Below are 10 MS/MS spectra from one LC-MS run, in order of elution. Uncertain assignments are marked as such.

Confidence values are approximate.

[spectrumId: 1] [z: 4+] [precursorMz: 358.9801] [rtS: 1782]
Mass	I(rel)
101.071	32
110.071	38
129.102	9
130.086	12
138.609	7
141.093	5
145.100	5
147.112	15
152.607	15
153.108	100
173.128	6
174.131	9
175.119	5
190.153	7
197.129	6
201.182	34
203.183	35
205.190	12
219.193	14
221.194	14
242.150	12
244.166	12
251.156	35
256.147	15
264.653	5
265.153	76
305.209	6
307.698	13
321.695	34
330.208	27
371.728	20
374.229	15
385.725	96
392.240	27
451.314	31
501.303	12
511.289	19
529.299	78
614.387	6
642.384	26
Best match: (itraq8)-SHIQLVK(itraq8) [strong, 95%]
Peak assignments: 385.725 = b4(2+) | 529.299 = b2 | 265.153 = b2(2+) | 110.071 = imm. H | 321.695 = b3(2+) | 101.071 = imm. Q | 451.314 = y1 | 392.240 = b1 | 642.384 = b3 | 511.289 = b2-H2O | 256.147 = b2-H2O(2+) | 501.303 = a2 | 242.150 = int IQ | 305.209 = whole tag | 614.387 = a3

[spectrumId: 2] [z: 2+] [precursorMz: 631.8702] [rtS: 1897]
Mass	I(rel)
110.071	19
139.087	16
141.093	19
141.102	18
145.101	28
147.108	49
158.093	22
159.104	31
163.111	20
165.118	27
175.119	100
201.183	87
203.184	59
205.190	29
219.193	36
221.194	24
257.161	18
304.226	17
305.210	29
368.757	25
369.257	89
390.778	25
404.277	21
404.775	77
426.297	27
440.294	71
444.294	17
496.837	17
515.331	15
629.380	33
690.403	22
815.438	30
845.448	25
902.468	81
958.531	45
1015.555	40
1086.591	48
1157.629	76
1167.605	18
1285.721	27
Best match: (itraq8)-LSGSPALASR [weak, 60%]
Peak assignments: 175.119 = y1 | 305.210 = whole tag | 845.448 = y9 | 158.093 = y1-NH3
Another precursor seems to contribute: (itraq8)-K(itraq8)AAISGENAGLVR (3+), giving 444.294 = y4 | 515.331 = y5 | 815.438 = y8 | 902.468 = y9 | 1015.555 = y10 | 1086.591 = y11 | 1157.629 = y12

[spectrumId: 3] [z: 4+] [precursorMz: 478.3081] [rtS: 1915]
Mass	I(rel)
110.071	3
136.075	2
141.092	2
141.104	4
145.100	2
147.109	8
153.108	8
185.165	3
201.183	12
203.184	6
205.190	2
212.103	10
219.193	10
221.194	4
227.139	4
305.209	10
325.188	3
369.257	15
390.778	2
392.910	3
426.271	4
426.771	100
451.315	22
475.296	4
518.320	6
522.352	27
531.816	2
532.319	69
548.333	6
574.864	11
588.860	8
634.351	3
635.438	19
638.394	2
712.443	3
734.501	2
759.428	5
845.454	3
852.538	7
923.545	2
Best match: (itraq8)-K(itraq8)DPNIVIAK(itraq8) [very strong, 99%]
Peak assignments: 426.771 = b2(2+) | 532.319 = b4(2+) | 522.352 = y2 | 451.315 = y1 | 635.438 = y3 | 369.257 = b1(2+) | 212.103 = int PN | 305.209 = whole tag | 588.860 = b5(2+) | 852.538 = b2 | 475.296 = b3(2+) | 734.501 = y4 | 638.394 = b6(2+)

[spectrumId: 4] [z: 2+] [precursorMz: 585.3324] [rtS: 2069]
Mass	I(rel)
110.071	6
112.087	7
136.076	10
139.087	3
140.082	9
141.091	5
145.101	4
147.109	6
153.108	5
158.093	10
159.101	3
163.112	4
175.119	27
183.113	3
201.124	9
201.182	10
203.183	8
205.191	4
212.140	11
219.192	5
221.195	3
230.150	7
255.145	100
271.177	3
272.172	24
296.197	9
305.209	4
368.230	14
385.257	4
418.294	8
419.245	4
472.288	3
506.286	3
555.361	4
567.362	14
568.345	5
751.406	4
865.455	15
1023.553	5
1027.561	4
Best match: (itraq8)-NSFASALR [strong, 90%]
Peak assignments: 175.119 = y1 | 158.093 = y1-NH3 | 112.087 = imm. R-NH3 | 751.406 = y7 | 271.177 = y2-NH3 | 506.286 = b2

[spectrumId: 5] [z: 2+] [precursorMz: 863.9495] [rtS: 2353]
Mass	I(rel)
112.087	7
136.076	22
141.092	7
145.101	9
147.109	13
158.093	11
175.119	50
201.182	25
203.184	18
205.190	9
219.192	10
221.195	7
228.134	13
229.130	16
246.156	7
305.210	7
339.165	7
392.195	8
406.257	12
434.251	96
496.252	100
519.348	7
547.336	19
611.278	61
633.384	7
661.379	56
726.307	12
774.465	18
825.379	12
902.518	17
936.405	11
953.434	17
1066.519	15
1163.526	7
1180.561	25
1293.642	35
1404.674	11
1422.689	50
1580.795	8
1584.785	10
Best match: (itraq8)-ELNIQVDDSYAR [very strong, 99%]
Peak assignments: 496.252 = y4 | 434.251 = b1 | 611.278 = y5 | 661.379 = b3 | 175.119 = y1 | 1293.642 = y11 | 1180.561 = y10 | 136.076 = imm. Y | 547.336 = b2 | 774.465 = b4 | 953.434 = y8 | 902.518 = b5 | 229.130 = y2-NH3 | 1066.519 = y9 | 228.134 = int LN | 726.307 = y6 | 825.379 = y7 | 406.257 = a1 | 158.093 = y1-NH3 | 936.405 = y8-NH3 | 392.195 = y3-NH3 | 633.384 = a3 | 246.156 = y2 | 519.348 = a2 | 112.087 = imm. R-NH3 | 1163.526 = y10-NH3

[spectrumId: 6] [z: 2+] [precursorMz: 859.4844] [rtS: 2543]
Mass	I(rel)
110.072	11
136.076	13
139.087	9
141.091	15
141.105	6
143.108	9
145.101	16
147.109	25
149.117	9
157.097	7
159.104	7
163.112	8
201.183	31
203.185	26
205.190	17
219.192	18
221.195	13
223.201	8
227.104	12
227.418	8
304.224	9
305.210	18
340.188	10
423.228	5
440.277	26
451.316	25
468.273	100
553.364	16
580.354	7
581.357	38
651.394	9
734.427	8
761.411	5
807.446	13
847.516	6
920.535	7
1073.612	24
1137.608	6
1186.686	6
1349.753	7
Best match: (itraq8)-YLPELM(ox)AEK(itraq8) [very strong, 99%]
Peak assignments: 468.273 = b1 | 581.357 = b2 | 440.277 = a1 | 451.316 = y1 | 1073.612 = y7-CH4SO | 305.210 = whole tag | 553.364 = a2 | 136.076 = imm. Y | 807.446 = b4 | 651.394 = y3 | 734.427 = y4-CH4SO | 580.354 = y2 | 920.535 = b5 | 1186.686 = y8-CH4SO | 1137.608 = y7 | 847.516 = y5-CH4SO

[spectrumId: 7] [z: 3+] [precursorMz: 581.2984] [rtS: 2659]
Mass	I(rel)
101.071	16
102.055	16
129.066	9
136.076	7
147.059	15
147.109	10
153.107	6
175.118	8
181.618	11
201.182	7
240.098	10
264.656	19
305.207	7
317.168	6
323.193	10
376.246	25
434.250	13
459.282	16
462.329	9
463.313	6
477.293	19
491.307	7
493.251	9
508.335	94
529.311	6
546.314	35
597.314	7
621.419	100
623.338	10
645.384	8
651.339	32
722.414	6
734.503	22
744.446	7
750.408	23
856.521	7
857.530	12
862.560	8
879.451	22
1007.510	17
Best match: (itraq8)-EYVDPNNIFGNR [strong, 90%]
Peak assignments: 102.055 = imm. E | 434.250 = b1 | 493.251 = y4 | 175.118 = y1 | 136.076 = imm. Y | 597.314 = b2

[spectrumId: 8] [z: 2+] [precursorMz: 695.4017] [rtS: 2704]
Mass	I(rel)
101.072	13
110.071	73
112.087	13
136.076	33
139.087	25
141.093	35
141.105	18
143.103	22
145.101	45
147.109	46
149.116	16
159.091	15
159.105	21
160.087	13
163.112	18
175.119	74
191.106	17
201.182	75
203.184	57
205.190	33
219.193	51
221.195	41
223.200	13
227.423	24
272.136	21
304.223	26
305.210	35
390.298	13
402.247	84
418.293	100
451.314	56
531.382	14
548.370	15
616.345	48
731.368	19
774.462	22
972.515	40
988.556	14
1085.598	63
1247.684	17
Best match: (itraq8)-LLQDVDINR [very strong, 99%]
Peak assignments: 418.293 = b1 | 402.247 = y3 | 175.119 = y1 | 616.345 = y5 | 972.515 = y8 | 774.462 = b4 | 272.136 = y2-NH3 | 731.368 = y6 | 988.556 = b6 | 531.382 = b2 | 101.072 = imm. Q | 112.087 = imm. R-NH3 | 390.298 = a1

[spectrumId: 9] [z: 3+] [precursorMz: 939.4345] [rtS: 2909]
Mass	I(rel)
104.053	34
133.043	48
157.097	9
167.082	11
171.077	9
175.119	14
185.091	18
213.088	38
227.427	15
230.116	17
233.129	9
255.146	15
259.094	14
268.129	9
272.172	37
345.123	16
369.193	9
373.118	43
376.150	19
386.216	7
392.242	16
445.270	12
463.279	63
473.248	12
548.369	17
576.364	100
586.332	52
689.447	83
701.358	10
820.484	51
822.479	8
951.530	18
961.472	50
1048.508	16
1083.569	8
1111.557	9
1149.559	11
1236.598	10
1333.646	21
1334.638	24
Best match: (itraq8)-SAIIMMC(cam)PDC(cam)PSTSPYDLSNPR [very strong, 99%]
Peak assignments: 576.364 = b3 | 689.447 = b4 | 463.279 = b2 | 586.332 = y5 | 820.484 = b5 | 961.472 = y8 | 133.043 = imm. C(cam) | 373.118 = int C(cam)PD | 213.088 = int PD | 272.172 = y2 | 104.053 = imm. M | 1334.638 = y12+i | 1333.646 = y12 | 376.150 = int PYD | 185.091 = int PS | 951.530 = b6 | 548.369 = a3 | 1048.508 = y9 | 392.242 = b1 | 345.123 = int C(cam)PS | 255.146 = y2-NH3 | 175.119 = y1 | 473.248 = y4 | 445.270 = b2-H2O | 167.082 = int PS-H2O | 1149.559 = y10 | 1236.598 = y11 | 701.358 = y6 | 157.097 = int PS-CO | 1111.557 = b7 | 369.193 = y3-NH3 | 1083.569 = a7 | 386.216 = y3

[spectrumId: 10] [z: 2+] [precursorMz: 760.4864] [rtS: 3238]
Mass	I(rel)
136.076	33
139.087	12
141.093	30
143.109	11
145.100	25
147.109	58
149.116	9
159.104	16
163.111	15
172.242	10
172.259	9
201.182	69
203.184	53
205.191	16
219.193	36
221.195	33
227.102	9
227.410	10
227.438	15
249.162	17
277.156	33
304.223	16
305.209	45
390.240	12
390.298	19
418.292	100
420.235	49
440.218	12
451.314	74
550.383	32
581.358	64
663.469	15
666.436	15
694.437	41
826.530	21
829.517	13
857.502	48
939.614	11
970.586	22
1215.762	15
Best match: (itraq8)-IYLYLVK(itraq8) [very strong, 99%]
Peak assignments: 418.292 = b1 | 451.314 = y1 | 581.358 = b2 | 857.502 = b4 | 305.209 = whole tag | 694.437 = b3 | 136.076 = imm. Y | 550.383 = y2 | 970.586 = b5 | 826.530 = y4 | 390.298 = a1 | 666.436 = a3 | 663.469 = y3 | 440.218 = int YLY | 939.614 = y5

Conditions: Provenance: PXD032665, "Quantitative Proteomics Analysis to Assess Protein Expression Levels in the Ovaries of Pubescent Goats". The biological material was derived from Capra hircus. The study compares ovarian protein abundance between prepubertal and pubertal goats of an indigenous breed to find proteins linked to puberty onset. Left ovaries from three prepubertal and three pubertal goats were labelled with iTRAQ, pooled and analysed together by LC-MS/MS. The sample: strain: Anhui white goat; material: ovary; itraq mix: prepubertal and pubertal ovaries. Proteins were digested with trypsin. Instrument | Q Exactive HF.